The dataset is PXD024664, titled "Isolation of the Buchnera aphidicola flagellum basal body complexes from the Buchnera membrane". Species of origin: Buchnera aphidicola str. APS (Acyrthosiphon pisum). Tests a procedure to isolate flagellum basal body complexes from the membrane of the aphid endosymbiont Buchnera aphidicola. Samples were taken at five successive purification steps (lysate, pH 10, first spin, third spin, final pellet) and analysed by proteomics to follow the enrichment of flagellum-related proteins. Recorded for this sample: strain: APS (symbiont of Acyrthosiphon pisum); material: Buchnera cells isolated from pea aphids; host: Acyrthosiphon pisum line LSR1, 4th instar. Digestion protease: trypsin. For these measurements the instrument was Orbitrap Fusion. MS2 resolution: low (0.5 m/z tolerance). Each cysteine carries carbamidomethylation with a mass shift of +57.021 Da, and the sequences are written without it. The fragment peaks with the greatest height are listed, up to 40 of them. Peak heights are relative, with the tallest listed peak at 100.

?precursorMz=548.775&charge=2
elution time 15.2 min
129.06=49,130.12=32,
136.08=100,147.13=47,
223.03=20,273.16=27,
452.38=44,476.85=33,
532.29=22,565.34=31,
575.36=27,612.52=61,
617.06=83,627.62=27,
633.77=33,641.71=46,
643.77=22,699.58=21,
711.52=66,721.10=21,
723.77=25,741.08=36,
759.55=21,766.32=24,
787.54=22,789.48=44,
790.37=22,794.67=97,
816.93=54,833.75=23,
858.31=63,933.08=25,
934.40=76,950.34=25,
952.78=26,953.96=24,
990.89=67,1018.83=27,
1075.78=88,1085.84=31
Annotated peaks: Imm-Y = 136.08 | y1-H2O = 129.06 | y1 = 147.13 | y7 = 789.48 | y4 = 452.38 | y8²⁺ = 476.85 | y5 = 565.34 | y8 = 952.78 | b9 = 950.34 | b5 = 532.29 | b8 = 787.54 | y7 13C = 790.37
Putative peptide: GSYSHIAAYK
ID confidence: firm
PTMs: none
Chemical formula: C50H73N13O15
Bonds covered: 6 of 9
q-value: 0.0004
Protein match: Bifunctional chorismate mutase/prephenate dehydratase (pheA, P57472)
Residues the ladder does not order: G1-S2, S4-H5